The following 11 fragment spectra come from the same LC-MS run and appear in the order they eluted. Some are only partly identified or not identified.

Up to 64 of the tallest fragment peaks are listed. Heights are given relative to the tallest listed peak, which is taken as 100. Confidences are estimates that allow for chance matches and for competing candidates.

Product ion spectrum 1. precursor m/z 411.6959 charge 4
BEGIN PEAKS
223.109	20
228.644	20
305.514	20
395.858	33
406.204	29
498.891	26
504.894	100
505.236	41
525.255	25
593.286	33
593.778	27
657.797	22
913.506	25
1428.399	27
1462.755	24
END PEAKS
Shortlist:
  LESEHERDLEGSSR, tentative, 60%
Observed mass: 1642.754 Da
Fragment assignments:
  593.29 y10++
  395.86 y10+++
  406.20 y4+
  657.80 y11++

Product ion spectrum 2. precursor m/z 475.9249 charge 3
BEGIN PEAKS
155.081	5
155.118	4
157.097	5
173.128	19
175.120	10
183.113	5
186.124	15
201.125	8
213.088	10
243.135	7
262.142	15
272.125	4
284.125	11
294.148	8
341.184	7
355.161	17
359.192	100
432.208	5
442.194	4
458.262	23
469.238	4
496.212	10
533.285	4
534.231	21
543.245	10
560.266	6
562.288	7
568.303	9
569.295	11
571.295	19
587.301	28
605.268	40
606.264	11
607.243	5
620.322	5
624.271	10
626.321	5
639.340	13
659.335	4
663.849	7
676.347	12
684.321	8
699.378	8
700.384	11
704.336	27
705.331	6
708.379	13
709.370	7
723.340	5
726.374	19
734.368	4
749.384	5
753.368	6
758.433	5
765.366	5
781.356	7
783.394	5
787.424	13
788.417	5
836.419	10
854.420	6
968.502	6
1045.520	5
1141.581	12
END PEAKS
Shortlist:
  VGKPGEASIEVPDK, confident, 99%
Mass error: +1.2 ppm; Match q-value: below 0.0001; Protein: Periaxin (Prx, O55103); Observed mass: 1424.753 Da
Fragment assignments:
  359.19 y3+
  587.30 y5+
  458.26 y4+
  571.30 y11++
  726.37 b8+
  173.13 int(SI-CO)
  355.16 int(PGEA)
  186.12 int(GK)
  262.14 y2+
  787.42 y7+
  639.34 b7+
  708.38 b8-H2O+
  1141.58 y11+
  700.38 y6+
  569.30 y5-H2O+
  284.13 int(PGE)
  213.09 int(PD)
  568.30 b6+
  201.13 int(SI)
  243.14 int(IE)
  562.29 y11-H2O++
  341.18 y3-H2O+
  663.85 y13++
  968.50 b10+
  155.08 int(PG)
  183.11 b4-NH3++
  157.10 b2+
  626.32 y12-H2O++
  442.19 int(PGEAS)

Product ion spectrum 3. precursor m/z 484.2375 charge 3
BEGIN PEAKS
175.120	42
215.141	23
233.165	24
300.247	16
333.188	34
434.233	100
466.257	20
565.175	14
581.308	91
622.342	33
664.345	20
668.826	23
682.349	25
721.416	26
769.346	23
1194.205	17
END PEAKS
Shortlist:
  KQYDSFTFTASR, fairly confident, 90%
Mass error: +1.3 ppm; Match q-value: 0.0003; Protein: Transmembrane emp24 domain-containing protein 7 (Tmed7, D3YZZ5); Observed mass: 1449.691 Da
Fragment assignments:
  434.23 y4+
  581.31 y5+
  175.12 y1+
  333.19 y3+
  682.35 y6+
  769.35 b6+
  664.35 y6-H2O+

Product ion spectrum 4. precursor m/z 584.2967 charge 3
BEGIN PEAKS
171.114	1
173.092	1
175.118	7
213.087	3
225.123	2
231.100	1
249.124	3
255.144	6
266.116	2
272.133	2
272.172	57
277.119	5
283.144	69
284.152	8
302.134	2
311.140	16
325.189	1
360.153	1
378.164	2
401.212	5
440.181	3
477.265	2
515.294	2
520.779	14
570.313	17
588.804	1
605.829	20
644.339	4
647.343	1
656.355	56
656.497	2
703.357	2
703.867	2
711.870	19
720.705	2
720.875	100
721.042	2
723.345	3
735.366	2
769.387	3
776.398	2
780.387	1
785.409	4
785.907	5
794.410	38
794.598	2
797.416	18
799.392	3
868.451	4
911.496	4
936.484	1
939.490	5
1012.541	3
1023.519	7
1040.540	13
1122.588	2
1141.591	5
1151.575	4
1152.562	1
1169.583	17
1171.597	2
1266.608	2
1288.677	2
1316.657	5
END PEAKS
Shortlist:
  YFETAVSRPGLEEPR, confident, 99%
Mass error: -0.2 ppm; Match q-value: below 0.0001; Protein: H-2 class I histocompatibility antigen, D-B alpha chain (H2-D1, P01899); Observed mass: 1749.868 Da
Fragment assignments:
  720.88 y13++
  283.14 a2+
  272.17 y2+
  656.36 y12++
  794.41 y14++
  605.83 y11++
  711.87 y13-H2O++
  797.42 y7+
  570.31 y10++
  311.14 b2+
  520.78 y9++
  1040.54 y9+
  1023.52 y9-NH3+
  175.12 y1+
  255.14 y2-NH3+
  277.12 int(FE)
  401.21 y3+
  785.91 y14-H2O++ 13C
  785.41 y14-H2O++
  213.09 int(ET-H2O)
  440.18 b3+
  249.12 int(FE-CO)
  1122.59 y10-NH3+
  378.16 int(FET)
  302.13 int(ETA)
  477.27 y8++
  780.39 y7-NH3+
  647.34 y12-H2O++
  360.15 int(FET-H2O)
  936.48 y8-NH3+
  173.09 int(TA)
  231.10 int(ET)
  171.11 int(AV)

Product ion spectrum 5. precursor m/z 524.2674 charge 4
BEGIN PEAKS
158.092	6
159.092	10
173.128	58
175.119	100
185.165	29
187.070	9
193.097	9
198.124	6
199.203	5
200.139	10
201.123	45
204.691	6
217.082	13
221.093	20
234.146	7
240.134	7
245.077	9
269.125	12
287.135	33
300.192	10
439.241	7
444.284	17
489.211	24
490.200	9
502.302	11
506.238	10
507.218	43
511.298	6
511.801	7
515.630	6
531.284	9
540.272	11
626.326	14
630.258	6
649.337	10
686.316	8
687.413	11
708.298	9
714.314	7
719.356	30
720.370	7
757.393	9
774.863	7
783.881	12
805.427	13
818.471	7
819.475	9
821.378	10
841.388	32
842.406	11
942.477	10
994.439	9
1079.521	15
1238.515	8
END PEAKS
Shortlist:
  SLVIDEGEDDLGRGGHPLSK, fairly confident, 90%
Mass error: +0.8 ppm; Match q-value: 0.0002; Protein: Copper chaperone for superoxide dismutase (Ccs, Q9WU84); Observed mass: 2093.040 Da
Fragment assignments:
  173.13 a2+
  201.12 b2+
  841.39 y16++
  719.36 y14++
  444.28 y4+
  626.33 y12++
  783.88 y15++
  300.19 b3+
  234.15 y2+
  511.80 y10++ 13C
  511.30 y10++

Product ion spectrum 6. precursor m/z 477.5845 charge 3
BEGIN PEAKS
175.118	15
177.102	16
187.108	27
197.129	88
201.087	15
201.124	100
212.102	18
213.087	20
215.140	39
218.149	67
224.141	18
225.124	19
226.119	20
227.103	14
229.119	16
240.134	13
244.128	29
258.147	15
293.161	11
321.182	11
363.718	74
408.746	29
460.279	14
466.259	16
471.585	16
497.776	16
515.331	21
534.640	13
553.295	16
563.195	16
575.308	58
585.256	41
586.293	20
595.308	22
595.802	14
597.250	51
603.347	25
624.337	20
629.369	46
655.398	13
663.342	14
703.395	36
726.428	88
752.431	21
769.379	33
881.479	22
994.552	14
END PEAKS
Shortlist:
  QLEEDIKDLEAK, confident, 99%
Mass error: +1.1 ppm; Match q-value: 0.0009; Protein: Phosphatidylinositol-3,5-bisphosphate 3-phosphatase MTMR6 (Mtmr6, Q8VE11); Observed mass: 1429.732 Da
Fragment assignments:
  201.12 y2-NH3+
  218.15 y2+
  575.31 y5+
  597.25 b5-H2O+
  703.40 y6+
  408.75 y7++
  595.31 y10++
  586.29 y10-H2O++
  225.12 b2-NH3+
  224.14 b2-H2O+
  466.26 y8++
  471.59 p-H2O+++
  460.28 y4+

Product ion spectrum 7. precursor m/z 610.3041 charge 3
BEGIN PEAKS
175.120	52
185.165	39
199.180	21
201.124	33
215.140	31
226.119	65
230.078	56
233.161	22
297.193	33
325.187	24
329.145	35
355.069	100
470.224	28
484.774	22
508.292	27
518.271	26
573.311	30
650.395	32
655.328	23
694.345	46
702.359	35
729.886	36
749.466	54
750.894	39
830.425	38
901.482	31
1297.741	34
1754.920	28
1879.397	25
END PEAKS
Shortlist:
  NDVIEEDLAKEVQNGR, fairly confident, 90%
Mass error: -3.2 ppm; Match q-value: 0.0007; Protein: PAN2-PAN3 deadenylation complex subunit Pan3 (Pan3, Q640Q5); Observed mass: 1827.890 Da
Fragment assignments:
  230.08 b2+
  175.12 y1+
  694.35 y12++
  750.89 y13++
  702.36 y6+
  329.15 b3+
  901.48 y8+
  573.31 y5+

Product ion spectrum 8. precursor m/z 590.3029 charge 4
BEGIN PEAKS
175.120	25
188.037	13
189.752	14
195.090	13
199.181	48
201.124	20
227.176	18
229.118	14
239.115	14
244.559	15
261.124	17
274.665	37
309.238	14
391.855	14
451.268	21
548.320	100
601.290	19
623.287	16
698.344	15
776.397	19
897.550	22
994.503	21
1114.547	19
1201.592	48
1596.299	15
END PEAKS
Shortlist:
  WAHLDIAGVM(+15.99)TNKDEIPYLR, fairly confident, 90%
Mass error: -0.6 ppm; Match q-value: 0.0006; Protein: Cytosol aminopeptidase (Lap3, Q9CPY7); Observed mass: 2357.182 Da
Fragment assignments:
  548.32 y4+
  274.67 y4++
  175.12 y1+
  451.27 y3+
  776.40 y13++
  623.29 b5+
  698.34 y11++

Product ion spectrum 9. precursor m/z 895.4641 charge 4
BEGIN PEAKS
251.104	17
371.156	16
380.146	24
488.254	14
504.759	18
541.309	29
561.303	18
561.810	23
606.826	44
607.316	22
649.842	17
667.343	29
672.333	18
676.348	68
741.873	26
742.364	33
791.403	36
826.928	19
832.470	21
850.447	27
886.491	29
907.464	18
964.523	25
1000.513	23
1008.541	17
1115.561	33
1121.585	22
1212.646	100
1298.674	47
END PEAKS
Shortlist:
  LEEERHTLITEMVALNPDFKPPADYKPPATR, fairly confident, 90%
Mass error: +0.9 ppm; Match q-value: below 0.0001; Protein: Splicing factor 1 (Sf1, Q64213); Observed mass: 3577.827 Da
Fragment assignments:
  1212.65 y11+
  676.35 b11++
  606.83 y11++
  791.40 b13++
  667.34 b11-H2O++
  541.31 y5+
  850.45 y15++
  741.87 b12++
  561.81 b9++ 13C
  1000.51 y9-H2O+
  1121.59 b9+
  832.47 y7+
  826.93 b14++
  672.33 int(PPADYK)
  907.46 y16++
  561.30 b9++
  504.76 b8++
  488.25 int(PDFK)

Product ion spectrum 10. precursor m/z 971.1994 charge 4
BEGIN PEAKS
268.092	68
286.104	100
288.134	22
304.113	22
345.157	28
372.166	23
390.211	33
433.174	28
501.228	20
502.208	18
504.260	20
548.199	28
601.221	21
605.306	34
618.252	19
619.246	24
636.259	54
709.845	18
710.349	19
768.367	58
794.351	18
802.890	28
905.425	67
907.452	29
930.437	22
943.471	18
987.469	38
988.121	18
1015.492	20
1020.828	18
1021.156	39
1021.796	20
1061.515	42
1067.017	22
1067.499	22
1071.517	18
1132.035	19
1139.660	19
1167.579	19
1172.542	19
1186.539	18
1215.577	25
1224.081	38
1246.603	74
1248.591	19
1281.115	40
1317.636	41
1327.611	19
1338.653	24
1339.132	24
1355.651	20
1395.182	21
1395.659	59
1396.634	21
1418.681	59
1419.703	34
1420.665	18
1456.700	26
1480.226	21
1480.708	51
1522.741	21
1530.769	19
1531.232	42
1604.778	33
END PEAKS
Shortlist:
  DSTFNAWTGLNDINAEHMFLWTAGQGVHYTNWGK, confident, 99%
Mass error: -0.2 ppm; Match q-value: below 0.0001; Protein: Macrophage mannose receptor 1 (Mrc1, Q61830); Observed mass: 3880.768 Da
Fragment assignments:
  286.10 b3-H2O+
  1246.60 y11+
  905.43 y7+
  1418.68 y13+
  768.37 y6+
  636.26 b6+
  1061.52 y9+
  1317.64 y12+
  1021.16 y27+++ 13C
  987.47 y8-NH3+
  1224.08 y21++
  605.31 y5+
  390.21 y3+
  1604.78 y14+
  802.89 y14++
  345.16 int(WTG)
  433.17 b4-H2O+
  548.20 b5-NH3+
  1215.58 y21-NH3++
  619.25 b6-NH3+
  372.17 int(NAW)
  1067.02 y18++
  304.11 b3+
  930.44 y24+++
  288.13 int(WT)
  1480.23 y26++
  504.26 y4+
  710.35 y13++ 13C
  618.25 b6-H2O+
  1172.54 y10-NH3+
  1020.83 y27+++
  709.85 y13++

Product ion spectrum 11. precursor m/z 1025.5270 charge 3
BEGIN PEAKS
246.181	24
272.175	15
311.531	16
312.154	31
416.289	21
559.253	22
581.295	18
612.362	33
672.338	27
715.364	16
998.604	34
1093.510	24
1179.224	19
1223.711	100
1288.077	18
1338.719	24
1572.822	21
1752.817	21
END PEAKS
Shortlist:
  ETVWMLPEFGQLASFDPQGGLQNIAVVK, tentative, 60%
Observed mass: 3073.559 Da
Fragment assignments:
  1223.71 y12+
  998.60 y10+
  612.36 y12++
  312.15 b3-H2O+
  672.34 int(PEFGQL)
  246.18 y2+
  1338.72 y13+
  559.25 int(PEFGQ)
  1572.82 y15+
  416.29 y4+

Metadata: The sample originates from Mus musculus. Protease: trypsin. Acquisition: HCD on Orbitrap Exploris 480.